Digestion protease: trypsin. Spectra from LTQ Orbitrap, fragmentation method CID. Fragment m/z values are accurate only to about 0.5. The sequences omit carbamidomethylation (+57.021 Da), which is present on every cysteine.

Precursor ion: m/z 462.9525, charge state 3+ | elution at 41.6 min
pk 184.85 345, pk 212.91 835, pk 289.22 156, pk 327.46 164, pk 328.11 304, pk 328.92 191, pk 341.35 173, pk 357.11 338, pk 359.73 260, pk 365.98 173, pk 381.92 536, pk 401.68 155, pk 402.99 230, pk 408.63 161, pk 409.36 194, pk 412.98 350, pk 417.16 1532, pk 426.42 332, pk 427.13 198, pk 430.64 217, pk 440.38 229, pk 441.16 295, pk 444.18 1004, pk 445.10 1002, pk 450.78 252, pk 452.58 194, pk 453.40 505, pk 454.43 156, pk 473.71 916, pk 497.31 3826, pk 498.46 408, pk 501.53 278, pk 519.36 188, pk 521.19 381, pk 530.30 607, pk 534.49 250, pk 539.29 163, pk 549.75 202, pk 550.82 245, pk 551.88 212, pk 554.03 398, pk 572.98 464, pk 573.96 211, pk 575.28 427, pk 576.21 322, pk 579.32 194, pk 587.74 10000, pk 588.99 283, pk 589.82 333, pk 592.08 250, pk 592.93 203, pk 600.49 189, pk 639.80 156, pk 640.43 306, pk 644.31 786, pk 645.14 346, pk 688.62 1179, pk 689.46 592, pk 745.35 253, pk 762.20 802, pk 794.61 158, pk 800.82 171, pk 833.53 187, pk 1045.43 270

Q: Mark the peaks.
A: b2 = 212.91, b3 = 328.11, y8++ = 417.16, b4 = 441.16, y9++ = 473.71, y10++ = 530.30, b5 = 554.03, y11++ = 587.74, b11++ = 592.08, y12++ = 644.31, y7 = 762.20

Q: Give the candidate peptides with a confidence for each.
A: VIDLLAPYLKGGK, 99%